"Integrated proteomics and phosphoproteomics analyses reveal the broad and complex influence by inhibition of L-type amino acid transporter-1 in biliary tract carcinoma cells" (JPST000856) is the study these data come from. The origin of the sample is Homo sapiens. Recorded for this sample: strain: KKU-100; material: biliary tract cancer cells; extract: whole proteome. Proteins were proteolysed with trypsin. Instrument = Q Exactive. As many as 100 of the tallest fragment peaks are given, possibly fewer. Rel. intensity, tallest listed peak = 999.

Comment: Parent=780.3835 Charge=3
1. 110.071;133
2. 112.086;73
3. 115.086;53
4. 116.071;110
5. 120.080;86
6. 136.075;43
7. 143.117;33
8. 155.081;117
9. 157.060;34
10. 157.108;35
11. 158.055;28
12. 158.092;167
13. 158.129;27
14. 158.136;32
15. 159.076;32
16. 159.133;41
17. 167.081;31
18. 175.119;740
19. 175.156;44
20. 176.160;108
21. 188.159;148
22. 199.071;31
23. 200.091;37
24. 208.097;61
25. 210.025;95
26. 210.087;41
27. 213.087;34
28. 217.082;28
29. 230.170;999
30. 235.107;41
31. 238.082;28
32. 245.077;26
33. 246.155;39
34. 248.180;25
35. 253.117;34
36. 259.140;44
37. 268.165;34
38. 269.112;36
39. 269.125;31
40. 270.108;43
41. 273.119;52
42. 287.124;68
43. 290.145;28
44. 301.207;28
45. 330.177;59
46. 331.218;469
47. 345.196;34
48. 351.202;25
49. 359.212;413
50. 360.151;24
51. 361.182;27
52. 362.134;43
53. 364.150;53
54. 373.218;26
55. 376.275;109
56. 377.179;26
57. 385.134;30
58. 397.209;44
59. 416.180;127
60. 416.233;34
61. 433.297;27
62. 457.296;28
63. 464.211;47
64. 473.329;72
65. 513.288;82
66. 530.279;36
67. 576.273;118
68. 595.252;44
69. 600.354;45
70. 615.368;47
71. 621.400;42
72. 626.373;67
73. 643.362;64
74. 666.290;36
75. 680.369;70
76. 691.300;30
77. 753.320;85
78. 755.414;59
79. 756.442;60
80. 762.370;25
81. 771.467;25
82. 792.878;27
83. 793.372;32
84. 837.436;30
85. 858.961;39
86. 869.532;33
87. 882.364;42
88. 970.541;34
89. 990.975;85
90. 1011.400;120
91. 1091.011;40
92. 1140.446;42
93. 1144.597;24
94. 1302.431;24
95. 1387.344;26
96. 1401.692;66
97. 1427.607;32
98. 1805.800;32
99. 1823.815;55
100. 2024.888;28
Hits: {"[TMT6plex]-EPGLESK[TMT6plex]EEESAMSSDR": "99%"}
PTMs: a TMT 6/10/11-plex tag on the N-terminus and a TMT 6/10/11-plex tag on K7
Chemical formula: C90[13C]8H161N23[15N]2O38S
Explained intensity: 53%
Protein match: Myosin phosphatase Rho-interacting protein (MPRIP, Q6WCQ1)
Species: Homo sapiens
Stretches of unproven order: P2-G3, S6-K7
Peak assignments: {"175.12": "y1", "290.15": "y2", "377.18": "y3", "464.21": "y4", "595.25": "y5", "666.29": "y6", "753.32": "y7", "882.36": "y8", "1011.40": "y9", "1140.45": "y10", "792.88": "y12++", "990.98": "y16++", "359.21": "b1", "513.29": "b3", "626.37": "b4", "755.41": "b5", "600.35": "b7++", "837.44": "b11++", "157.11": "y1-H2O", "158.09": "y1-NH3", "273.12": "y2-NH3", "360.15": "y3-NH3", "331.22": "a1", "268.17": "internal-PGL", "397.21": "internal-PGLE", "112.09": "imm. R-NH3", "230.17": "cleaved tag"}